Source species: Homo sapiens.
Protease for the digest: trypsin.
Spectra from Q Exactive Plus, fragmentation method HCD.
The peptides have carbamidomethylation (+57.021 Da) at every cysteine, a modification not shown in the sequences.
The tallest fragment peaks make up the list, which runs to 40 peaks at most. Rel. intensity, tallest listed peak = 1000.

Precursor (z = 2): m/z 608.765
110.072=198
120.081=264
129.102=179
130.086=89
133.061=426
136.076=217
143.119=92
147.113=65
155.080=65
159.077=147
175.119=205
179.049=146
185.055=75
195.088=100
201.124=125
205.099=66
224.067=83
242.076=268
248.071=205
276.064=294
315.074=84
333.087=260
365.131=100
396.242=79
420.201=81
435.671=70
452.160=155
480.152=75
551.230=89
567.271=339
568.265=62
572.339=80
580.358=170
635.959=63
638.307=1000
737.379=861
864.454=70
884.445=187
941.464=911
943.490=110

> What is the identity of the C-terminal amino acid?
It is arginine (R).

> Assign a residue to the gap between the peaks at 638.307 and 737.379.
The difference is 99.072, which corresponds to valine (V), residue mass 99.068.

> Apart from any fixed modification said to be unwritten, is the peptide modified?
Yes, it carries deamidation on N1.

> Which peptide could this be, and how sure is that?
N(+0.98)CGFVAFMNR
Estimated probability: 0.99

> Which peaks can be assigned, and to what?
120.081	immonium F
175.119	y1
205.099	int(GF)
248.071	a2
276.064	b2
315.074	b3-H2O
333.087	b3
365.131	int(CGF)
420.201	y3
452.160	a4
480.152	b4
567.271	y4
638.307	y5
737.379	y6
884.445	y7
941.464	y8

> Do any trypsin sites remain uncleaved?
None.